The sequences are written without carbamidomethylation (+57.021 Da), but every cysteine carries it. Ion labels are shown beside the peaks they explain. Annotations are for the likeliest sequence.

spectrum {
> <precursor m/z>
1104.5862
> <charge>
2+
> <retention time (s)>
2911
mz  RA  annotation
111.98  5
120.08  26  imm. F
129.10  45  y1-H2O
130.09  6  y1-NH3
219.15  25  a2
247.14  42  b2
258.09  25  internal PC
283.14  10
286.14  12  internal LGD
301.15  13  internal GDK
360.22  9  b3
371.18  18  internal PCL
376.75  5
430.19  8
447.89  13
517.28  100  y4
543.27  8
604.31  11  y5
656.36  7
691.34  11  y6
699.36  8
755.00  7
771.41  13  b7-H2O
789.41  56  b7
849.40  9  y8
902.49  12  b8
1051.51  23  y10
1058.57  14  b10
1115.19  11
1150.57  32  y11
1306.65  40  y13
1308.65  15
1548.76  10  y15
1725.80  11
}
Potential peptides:
1. VFLGDKEIGVVTTGTSSPCLK | 99%
Chemical formula: C97H162N24O32S | Theoretical neutral mass: 2207.1508 Da | Mass error: +3.2 ppm | Explained intensity: 84% | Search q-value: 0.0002 | Source protein: aminomethyltransferase (gcvT, S5ZVJ4) | Neutral mass: 2207.158 Da

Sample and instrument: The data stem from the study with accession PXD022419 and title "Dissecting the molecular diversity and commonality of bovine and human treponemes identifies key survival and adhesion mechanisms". Conditions of this sample: organism: Treponema pedis; material: cell pellet. Digested with trypsin. Acquisition instrument: Q Exactive.